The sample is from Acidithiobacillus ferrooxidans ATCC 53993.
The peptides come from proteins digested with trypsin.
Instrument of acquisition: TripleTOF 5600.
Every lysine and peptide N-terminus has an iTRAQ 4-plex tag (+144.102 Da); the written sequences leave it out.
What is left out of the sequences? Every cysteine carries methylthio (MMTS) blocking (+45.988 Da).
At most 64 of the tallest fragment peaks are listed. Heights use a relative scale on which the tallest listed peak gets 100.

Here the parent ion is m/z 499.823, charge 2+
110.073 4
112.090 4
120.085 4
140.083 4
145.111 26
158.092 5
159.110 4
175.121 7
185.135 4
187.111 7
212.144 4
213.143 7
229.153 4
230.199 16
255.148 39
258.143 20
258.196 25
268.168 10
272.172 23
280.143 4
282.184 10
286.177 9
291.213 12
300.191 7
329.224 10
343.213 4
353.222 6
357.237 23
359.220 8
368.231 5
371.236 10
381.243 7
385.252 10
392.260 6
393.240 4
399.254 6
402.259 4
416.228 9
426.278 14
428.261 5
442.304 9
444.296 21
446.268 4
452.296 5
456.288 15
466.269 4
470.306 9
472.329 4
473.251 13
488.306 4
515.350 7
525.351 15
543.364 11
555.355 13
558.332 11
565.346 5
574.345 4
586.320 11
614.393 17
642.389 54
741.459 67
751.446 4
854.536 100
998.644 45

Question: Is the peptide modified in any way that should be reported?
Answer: None to report.

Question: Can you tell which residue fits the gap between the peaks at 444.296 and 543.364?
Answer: A residue mass of 99.068, that of valine (V), matches the observed gap of 99.068.

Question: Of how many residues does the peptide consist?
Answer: Length: 8 residues.

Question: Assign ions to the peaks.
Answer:
175.121 y1
272.172 y2
385.252 y3
456.288 y4
555.355 y5
642.389 y6
741.459 y7
371.236 y7²⁺
258.196 b1
444.296 b3
543.364 b4
614.393 b5
158.092 y1-NH3
255.148 y2-NH3
368.231 y3-NH3
426.278 b3-H2O
525.351 b4-H2O
230.199 a1
998.644 parent
258.143 int SVA
286.177 int VSV

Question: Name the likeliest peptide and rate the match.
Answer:
1. LVSVAIPR, 0.99

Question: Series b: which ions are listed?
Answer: b1, b3, b4 and b5.